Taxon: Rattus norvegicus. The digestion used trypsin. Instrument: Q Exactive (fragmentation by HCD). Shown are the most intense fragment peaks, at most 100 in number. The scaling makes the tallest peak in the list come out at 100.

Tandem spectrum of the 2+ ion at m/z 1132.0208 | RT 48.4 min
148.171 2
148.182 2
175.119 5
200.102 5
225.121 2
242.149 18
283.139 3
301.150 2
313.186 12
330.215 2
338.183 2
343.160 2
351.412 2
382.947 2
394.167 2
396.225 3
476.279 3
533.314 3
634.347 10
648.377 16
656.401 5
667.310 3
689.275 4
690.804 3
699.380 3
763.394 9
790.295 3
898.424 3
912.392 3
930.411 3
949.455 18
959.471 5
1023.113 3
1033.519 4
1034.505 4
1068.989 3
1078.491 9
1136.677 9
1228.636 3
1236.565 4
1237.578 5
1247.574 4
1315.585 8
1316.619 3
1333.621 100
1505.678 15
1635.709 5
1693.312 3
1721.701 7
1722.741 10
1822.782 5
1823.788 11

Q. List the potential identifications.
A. LQAQTSEGDPGTEGEEGTTTVR (confidence 99%)

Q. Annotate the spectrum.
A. y13 1333.621, b2 242.149, y9 949.455, y15 1505.678, b3 313.186, y18 iso1 1823.788, y6 634.347, y7 763.394, y10 1078.491, internal-QA 200.102, y18 1822.782, y12 iso1 1237.578, y1 175.119, y12 1236.565, b9-18 912.392, b9 930.411, y13^2 667.310, y4 476.279, internal-AQT-18 283.139, internal-AQT 301.150, b2-17 225.121

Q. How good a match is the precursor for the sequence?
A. The m/z calculates to 1132.0197, so the error is +1.0 ppm.